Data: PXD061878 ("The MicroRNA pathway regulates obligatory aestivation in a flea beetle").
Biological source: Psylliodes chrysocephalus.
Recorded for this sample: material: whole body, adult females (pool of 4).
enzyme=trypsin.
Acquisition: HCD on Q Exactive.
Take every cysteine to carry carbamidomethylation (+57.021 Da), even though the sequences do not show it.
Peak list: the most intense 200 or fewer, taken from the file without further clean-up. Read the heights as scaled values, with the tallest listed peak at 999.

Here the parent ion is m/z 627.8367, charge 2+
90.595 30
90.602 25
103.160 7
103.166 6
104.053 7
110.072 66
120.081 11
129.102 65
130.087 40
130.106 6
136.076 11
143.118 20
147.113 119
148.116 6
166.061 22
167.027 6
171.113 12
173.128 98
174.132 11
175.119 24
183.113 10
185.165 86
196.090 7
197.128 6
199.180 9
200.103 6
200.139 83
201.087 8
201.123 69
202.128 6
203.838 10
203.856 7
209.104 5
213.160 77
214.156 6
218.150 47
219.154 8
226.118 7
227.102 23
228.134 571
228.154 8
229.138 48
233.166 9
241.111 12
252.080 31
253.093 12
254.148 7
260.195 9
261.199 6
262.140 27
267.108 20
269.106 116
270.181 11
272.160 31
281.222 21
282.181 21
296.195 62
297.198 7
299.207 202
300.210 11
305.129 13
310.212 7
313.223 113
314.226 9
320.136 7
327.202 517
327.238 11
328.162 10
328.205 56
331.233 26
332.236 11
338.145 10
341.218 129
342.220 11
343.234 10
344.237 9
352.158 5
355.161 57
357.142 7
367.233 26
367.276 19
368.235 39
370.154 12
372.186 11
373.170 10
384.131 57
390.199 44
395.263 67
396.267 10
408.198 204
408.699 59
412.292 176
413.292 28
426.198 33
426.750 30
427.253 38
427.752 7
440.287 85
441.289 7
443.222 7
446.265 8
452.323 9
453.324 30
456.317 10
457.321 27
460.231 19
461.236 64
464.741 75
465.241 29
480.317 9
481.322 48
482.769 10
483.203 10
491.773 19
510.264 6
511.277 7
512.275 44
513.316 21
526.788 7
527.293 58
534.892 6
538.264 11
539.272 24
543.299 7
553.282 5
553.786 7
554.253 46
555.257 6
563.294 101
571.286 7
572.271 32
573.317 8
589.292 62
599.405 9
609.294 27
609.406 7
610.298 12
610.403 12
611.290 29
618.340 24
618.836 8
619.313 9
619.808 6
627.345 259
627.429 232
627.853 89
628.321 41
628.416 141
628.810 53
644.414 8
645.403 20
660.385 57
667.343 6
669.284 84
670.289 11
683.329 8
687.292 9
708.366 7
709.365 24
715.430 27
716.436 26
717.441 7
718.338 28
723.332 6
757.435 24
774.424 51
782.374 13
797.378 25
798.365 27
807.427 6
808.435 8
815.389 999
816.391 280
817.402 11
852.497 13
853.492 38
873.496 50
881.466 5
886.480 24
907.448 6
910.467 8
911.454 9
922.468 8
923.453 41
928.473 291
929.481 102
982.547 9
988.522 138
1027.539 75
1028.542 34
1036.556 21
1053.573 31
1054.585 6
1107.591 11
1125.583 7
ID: GGIVLPEQAQDK
Confidence: near certain
Formula: C54H91N15O19
Theoretical neutral mass: 1253.6616 Da
Mass error: -2.2 ppm
Share of listed intensity explained: 57%
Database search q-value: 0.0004
Observed mass: 1253.659 Da
Residues the ladder does not order: G1-I3
Fragment assignments: y1-H2O = 129.102 | y1-NH3 = 130.087 | y1-H2O isotope = 130.106 | int GI-CO = 143.118 | y1 = 147.113 | y1 isotope = 148.116 | int GI = 171.113 | int IV-CO = 185.165 | int QA = 200.103 | a3 = 200.139 | int IV = 213.160 | int PE = 227.102 | b3 = 228.134 | b3 isotope = 229.138 | y2 = 262.140 | int GIV = 270.181 | a4 = 299.207 | a4 isotope = 300.210 | int VLP = 310.212 | b4 = 327.202 | int QAQ = 328.162 | b4 isotope = 328.205 | int PEQ = 355.161 | y3-H2O = 372.186 | y3-NH3 = 373.170 | y3 = 390.199 | y7^2 = 408.198 | y7^2 isotope = 408.699 | a5 = 412.292 | a5 isotope = 413.292 | int PEQA = 426.198 | b5 = 440.287 | b5 isotope = 441.289 | y4-H2O = 443.222 | y4 = 461.236 | y8^2 = 464.741 | y8^2 isotope = 465.241 | int PEQAQ = 554.253 | int PEQAQ isotope = 555.257 | y5-H2O = 571.286 | y5-NH3 = 572.271 | y5 = 589.292 | int PEQAQD = 669.284 | int PEQAQD isotope = 670.289 | y6 = 718.338 | y7-H2O = 797.378 | y7-NH3 = 798.365 | y7 = 815.389 | y7 isotope = 816.391 | y8-H2O = 910.467 | y8-NH3 = 911.454 | y8 = 928.473 | y8 isotope = 929.481 | y9 = 1027.539 | y9 isotope = 1028.542
Looks chimeric with: MHDVNPFLQR/2 at m/z 628.81, with y1 = 175.119 | b2 = 269.106 | b3 = 384.131 | b4 = 483.203 | y5 = 660.385 | y6 = 774.424 | y7 = 873.496 | y8 = 988.522 | y9 = 1125.583